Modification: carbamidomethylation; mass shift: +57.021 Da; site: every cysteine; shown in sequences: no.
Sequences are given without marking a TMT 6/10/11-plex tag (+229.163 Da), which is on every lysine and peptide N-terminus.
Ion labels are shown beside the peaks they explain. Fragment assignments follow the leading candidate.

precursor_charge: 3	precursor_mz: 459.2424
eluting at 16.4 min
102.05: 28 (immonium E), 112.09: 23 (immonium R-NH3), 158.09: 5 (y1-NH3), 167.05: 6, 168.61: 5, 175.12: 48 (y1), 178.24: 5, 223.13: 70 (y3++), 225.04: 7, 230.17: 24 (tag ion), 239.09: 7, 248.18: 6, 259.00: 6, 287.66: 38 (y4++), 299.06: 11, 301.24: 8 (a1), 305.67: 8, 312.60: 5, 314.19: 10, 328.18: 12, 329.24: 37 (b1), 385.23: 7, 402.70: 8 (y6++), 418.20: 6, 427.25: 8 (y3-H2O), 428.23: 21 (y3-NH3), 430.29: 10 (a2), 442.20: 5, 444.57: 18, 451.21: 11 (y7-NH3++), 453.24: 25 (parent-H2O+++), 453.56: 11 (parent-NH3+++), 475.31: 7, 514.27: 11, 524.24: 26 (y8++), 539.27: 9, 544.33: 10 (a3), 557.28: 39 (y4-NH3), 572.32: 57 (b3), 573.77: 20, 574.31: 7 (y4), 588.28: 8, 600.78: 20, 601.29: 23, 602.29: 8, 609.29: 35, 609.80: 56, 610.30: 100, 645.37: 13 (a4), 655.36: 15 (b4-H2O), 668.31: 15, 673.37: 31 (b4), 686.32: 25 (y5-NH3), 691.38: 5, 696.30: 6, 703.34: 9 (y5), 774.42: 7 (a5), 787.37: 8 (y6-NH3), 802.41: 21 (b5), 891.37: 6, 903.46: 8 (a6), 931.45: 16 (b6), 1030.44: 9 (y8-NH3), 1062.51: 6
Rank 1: VENTEENRR
Confidence: 99%
Modifications: only the fixed ones
Calculated mass: 1374.7054 Da
Error: -0.1 ppm
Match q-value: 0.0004
Observed mass: 1374.705 Da

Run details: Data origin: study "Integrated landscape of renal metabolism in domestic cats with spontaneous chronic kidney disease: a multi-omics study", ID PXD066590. Taxonomy: Felis catus. Experimental condition: material: kidney cortex. Protease for the digest: trypsin. The spectra were recorded on Orbitrap Fusion Lumos.